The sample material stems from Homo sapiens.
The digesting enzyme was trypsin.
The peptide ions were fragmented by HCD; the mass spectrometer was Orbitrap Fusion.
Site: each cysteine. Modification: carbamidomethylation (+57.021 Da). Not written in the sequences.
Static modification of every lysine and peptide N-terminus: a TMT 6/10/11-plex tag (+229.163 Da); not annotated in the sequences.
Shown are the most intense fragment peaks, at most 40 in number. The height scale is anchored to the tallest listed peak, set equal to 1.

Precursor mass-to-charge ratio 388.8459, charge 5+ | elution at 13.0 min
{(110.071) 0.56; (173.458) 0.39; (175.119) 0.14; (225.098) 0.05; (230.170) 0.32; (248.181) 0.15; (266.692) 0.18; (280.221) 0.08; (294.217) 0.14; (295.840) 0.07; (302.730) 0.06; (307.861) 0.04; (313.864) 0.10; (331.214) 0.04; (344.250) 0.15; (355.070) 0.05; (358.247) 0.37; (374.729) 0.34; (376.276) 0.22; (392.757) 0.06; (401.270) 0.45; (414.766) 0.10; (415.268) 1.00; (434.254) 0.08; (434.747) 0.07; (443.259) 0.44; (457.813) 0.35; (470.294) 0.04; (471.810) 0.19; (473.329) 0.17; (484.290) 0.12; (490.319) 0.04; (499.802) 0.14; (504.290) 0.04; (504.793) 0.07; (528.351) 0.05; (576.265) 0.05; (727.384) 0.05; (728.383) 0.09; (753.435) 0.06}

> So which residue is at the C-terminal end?
The residue is arginine (R).

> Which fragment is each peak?
- y1, 175.119
- y2(2+), 266.692
- y3(2+), 331.214
- y4(2+), 374.729
- y5(2+), 443.259
- y5(3+), 295.840
- y6(2+), 499.802
- b1(2+), 294.217
- b2(2+), 358.247
- b3(2+), 415.268
- b4(2+), 471.810
- b5(2+), 528.351
- y5-H2O(2+), 434.254
- y5-NH3(2+), 434.747
- int HS, 225.098
- immonium H, 110.071
- tag ion, 230.170

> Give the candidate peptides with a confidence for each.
{"KQNLLHSEKR": "99%"}

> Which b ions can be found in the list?
b1, b2, b3, b4 and b5.